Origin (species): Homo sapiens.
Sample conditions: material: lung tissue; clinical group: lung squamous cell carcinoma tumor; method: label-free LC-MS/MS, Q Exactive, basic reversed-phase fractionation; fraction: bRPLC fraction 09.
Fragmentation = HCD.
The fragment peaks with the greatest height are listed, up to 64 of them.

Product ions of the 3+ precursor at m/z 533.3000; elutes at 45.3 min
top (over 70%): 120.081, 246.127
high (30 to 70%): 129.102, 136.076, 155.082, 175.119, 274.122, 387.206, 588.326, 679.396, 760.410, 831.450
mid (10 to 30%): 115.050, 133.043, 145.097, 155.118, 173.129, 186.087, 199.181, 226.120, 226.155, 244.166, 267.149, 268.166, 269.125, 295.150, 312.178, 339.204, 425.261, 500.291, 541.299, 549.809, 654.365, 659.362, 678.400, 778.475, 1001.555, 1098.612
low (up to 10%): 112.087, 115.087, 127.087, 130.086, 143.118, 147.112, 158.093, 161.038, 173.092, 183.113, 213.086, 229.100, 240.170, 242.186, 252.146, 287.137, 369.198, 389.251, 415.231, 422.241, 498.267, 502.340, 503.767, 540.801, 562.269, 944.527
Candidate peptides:
- C(cam)LLIPGLATAYIHR, 99%
Chemical formula: C73H120N20O18S
Protein: NADH dehydrogenase [ubiquinone] 1 alpha subcomplex subunit 1 (NDUFA1, O15239)
Residues: 15-28
Residues whose order the peaks leave open: C1-L2
Ions assigned:
mz,ion
175.119,y1
312.178,y2
425.261,y3
588.326,y4
659.362,y5
760.410,y6
831.450,y7
944.527,y8
1001.555,y9
1098.612,y10
549.809,y10²⁺
274.122,b2
387.206,b3
500.291,b4
654.365,b6
158.093,y1-NH3
295.150,y2-NH3
540.801,y10-H2O²⁺
541.299,y10-NH3²⁺
369.198,b3-H2O
133.043,a1
246.127,a2
127.087,int. PG-CO
145.097,int. AT-CO
155.082,int. PG
173.092,int. AT
268.166,int. IPG
339.204,int. PGLA
112.087,imm R-NH3
136.076,imm Y